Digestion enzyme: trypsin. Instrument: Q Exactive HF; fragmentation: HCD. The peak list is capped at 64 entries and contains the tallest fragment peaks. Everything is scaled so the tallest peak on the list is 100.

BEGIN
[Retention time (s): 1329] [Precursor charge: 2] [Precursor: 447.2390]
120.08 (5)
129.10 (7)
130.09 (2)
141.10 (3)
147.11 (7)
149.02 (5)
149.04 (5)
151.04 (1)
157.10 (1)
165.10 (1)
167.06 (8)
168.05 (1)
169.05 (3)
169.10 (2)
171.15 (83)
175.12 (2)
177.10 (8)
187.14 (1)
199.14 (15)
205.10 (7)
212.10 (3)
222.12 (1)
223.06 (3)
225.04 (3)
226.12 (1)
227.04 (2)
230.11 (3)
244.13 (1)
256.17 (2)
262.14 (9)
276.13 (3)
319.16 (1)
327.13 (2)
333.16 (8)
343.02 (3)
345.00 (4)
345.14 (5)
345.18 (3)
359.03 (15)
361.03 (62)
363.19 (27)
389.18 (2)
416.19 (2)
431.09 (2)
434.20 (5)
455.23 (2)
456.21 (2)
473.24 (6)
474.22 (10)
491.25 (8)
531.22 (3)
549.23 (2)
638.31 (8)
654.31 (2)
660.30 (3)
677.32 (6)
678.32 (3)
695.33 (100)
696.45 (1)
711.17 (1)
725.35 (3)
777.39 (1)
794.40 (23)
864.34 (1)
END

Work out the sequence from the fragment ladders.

The precursor, m/z 447.2390 with charge state 2+, has neutral mass 892.463 Da.

y series (read from the C-terminus; start 19.018, water plus a proton):
y1 147.11: +128.09 = K
y2 262.14: +115.03 = D
y3 363.19: +101.05 = T
y4 491.25: +128.06 = Q
y5 638.31: +147.06 = F
y6 695.33: +57.02 = G
y7 794.40: +99.07 = V
Mass difference, last y ion to MH+: 99.07 = V

Here is the b series, read from the N-terminus and starting from a proton (1.007):
b2 199.14: +198.13 = tentatively V + V
b3 256.17: +57.03 = G

VVGFQTDK matches; calculated mass 892.465 Da.

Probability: 99%
Matched peaks: 120.08: immonium F, 129.10: y1-H2O+, 130.09: y1-NH3+, 147.11: y1+, 157.10: internal-VG, 171.15: a2+, 177.10: internal-GF-CO, 199.14: b2+, 205.10: internal-GF, 212.10: internal-QT-H2O, 230.11: internal-QT, 244.13: y2-H2O+, 256.17: b3+, 262.14: y2+, 276.13: internal-FQ, 327.13: internal-QTD-H2O, 333.16: internal-GFQ, 345.14: internal-QTD, 345.18: y3-H2O+, 363.19: y3+, 434.20: internal-GFQT, 473.24: y4-H2O+, 474.22: y4-NH3+, 491.25: y4+, 638.31: y5+, 677.32: y6-H2O+, 695.33: y6+, 794.40: y7+